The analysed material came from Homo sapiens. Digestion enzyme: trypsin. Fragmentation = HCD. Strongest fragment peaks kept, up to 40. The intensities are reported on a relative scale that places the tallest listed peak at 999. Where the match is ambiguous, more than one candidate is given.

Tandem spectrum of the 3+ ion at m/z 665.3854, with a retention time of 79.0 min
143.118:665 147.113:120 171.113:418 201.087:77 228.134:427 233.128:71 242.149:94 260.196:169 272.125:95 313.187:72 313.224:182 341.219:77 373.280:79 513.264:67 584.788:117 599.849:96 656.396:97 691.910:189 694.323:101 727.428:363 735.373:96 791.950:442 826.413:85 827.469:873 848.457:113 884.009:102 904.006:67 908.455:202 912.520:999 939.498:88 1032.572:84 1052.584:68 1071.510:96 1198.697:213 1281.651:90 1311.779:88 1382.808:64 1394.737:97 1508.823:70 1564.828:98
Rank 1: AVGLAEAALGLARANNELLK (confidence 99%)
Modified residues: none
Molecular formula: C87H152N26O27
Calculated mass: 1993.1320 Da
Mass error: +1.2 ppm
Share of listed intensity explained: 80%
Backbone bonds with an ion: 11 of 19
Protein match: Uncharacterized protein C14orf93 (C14orf93, Q9H972)
Observed mass: 1993.134 Da
Fragment ions:
m/z 912.520: y18(2+)
m/z 827.469: y16(2+)
m/z 143.118: a2
m/z 791.950: y15(2+)
m/z 228.134: b3
m/z 171.113: b2
m/z 727.428: y14(2+)
m/z 1198.697: y11
m/z 691.910: y13(2+)
m/z 313.224: a4
m/z 260.196: y2
m/z 147.113: y1
m/z 884.009: y17(2+)
m/z 656.396: y12(2+)
m/z 599.849: y11(2+)
m/z 272.125: int AEA
m/z 242.149: int GLA
m/z 1311.779: y12
m/z 373.280: y3
m/z 201.087: int AE
m/z 341.219: b4
m/z 313.187: int AALG
m/z 904.006: y18-17(2+)
m/z 1382.808: y13